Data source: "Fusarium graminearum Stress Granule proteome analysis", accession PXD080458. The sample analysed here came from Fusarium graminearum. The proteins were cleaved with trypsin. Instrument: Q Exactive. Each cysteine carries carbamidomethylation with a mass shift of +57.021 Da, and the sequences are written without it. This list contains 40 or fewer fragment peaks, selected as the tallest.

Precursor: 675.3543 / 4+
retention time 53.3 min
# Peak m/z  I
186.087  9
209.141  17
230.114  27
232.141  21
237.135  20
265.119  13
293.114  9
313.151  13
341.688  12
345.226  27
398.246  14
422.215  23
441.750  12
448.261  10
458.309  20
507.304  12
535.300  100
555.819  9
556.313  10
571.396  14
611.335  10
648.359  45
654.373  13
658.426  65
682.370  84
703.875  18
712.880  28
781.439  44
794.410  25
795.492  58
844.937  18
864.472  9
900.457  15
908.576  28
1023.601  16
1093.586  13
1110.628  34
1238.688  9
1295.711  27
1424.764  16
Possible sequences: {"HVANLFVTQTYEGQSDIHSLILGR": "almost certain"}
Mods: none; Chemical formula: C120H188N34O37; Calculated mass: 2697.3875 Da; Precursor mass error: +0.2 ppm; Matched intensity: 97%; Backbone bonds with an ion: 20 of 23; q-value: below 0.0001; Source protein: glutaryl-CoA dehydrogenase (ETF) (FUG_LOCUS296781, A0A4E9E2H4); Organism: Gibberella zeae; Precursor neutral mass: 2697.388 Da
Peak labels: y2 (232.141), y3 (345.226), y4 (458.309), y5 (571.396), y6 (658.426), y7 (795.492), y7++ (398.246), y8 (908.576), y9 (1023.601), y10 (1110.628), y10++ (555.819), y11 (1238.688), y12 (1295.711), y12++ (648.359), y13 (1424.764), y13++ (712.880), y14++ (794.410), y15++ (844.937), b2 (237.135), b4 (422.215), b5 (535.300), b6 (682.370), b6++ (341.688), b7 (781.439), b8++ (441.750), y11-NH3++ (611.335), y13-H2O++ (703.875), y16-NH3++ (900.457), b8-H2O (864.472), b10-H2O (1093.586), a2 (209.141), a5 (507.304), a6 (654.373), AN internal (186.087), TQ internal (230.114), TY internal (265.119), YE internal (293.114)